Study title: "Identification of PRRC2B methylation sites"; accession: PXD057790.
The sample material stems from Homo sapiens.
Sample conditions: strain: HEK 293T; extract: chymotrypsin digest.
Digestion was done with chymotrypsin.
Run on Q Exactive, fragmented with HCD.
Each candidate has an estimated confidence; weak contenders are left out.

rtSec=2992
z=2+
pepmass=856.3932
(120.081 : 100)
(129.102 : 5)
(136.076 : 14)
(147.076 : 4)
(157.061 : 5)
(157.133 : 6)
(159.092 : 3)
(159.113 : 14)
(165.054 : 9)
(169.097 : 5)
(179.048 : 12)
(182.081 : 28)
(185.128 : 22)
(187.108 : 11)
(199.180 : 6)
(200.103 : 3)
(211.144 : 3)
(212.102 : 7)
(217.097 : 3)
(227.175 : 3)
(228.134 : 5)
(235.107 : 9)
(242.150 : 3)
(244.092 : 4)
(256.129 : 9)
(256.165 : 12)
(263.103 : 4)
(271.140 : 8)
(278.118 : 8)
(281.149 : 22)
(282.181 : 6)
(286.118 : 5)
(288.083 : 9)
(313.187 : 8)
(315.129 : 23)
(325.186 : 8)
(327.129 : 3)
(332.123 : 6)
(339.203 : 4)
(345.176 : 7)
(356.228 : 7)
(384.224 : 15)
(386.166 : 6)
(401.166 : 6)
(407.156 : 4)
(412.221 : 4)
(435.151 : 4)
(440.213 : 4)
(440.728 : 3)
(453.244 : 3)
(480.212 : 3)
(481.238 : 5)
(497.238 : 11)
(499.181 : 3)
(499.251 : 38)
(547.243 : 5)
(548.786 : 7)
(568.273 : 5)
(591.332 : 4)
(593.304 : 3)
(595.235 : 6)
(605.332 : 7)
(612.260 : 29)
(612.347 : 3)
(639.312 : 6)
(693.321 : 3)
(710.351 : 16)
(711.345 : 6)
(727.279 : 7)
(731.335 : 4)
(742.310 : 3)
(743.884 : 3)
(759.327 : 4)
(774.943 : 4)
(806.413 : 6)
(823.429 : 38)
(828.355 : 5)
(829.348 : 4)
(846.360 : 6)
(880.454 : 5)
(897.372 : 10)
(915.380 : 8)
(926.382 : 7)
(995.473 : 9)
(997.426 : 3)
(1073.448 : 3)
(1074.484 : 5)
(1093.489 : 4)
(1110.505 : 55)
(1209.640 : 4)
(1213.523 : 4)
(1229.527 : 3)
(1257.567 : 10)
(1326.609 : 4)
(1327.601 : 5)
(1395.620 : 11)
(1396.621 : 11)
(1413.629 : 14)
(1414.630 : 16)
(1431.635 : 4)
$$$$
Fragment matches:
m/z 182.081: y_1+ +Y
m/z 281.149: y_2+ +V
m/z 185.128: b_2+ +LA
m/z 256.165: b_3+ +A
m/z 313.187: b_4+ +G
m/z 384.224: b_5+ +A
m/z 499.251: b_6+ +D
m/z 710.351: b_8+ +PN
m/z 823.429: b_9+ +L
m/z 880.454: b_10+ +G
m/z 995.473: b_11+ +D
m/z 1110.505: b_12+ +D
m/z 1257.567: b_13+ +F
m/z 1431.635: b_15+ +SS
m/z 481.238: b_6-H2O+
m/z 693.321: b_8-NH3+
m/z 1413.629: b_15-H2O+
m/z 157.133: a_2+
m/z 356.228: a_5+
m/z 159.113: int. SV-CO
m/z 169.097: int. SV-H2O
m/z 187.108: int. SV
m/z 200.103: int. AAG
m/z 212.102: int. PN
m/z 217.097: int. FS-H2O
m/z 228.134: int. NL
m/z 235.107: int. FS
m/z 244.092: int. GAD
m/z 263.103: int. DF
m/z 271.140: int. AAGA
m/z 288.083: int. GDD
m/z 315.129: int. AGAD
m/z 325.186: int. PNL
m/z 327.129: int. DPN
m/z 401.166: int. LGDD
m/z 435.151: int. GDDF
m/z 440.213: int. DPNL
m/z 497.238: int. PNLGD
m/z 612.260: int. PNLGDD
m/z 120.081: Imm-F
m/z 136.076: Imm-Y
m/z 1414.630: b_15-H2O+ 13C
First choice: LAAGADPNLGDDFSSVY, probability 99%
Modifications: none
Monoisotopic mass: 1710.7737 Da
Share of listed intensity explained: 67%
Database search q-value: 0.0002
From protein: Mitochondrial disaggregase (CLPB, Q9H078)
Location: 187-203
Neutral mass: 1710.772 Da
Order not shown by the fragments: L1-A2, P7-N8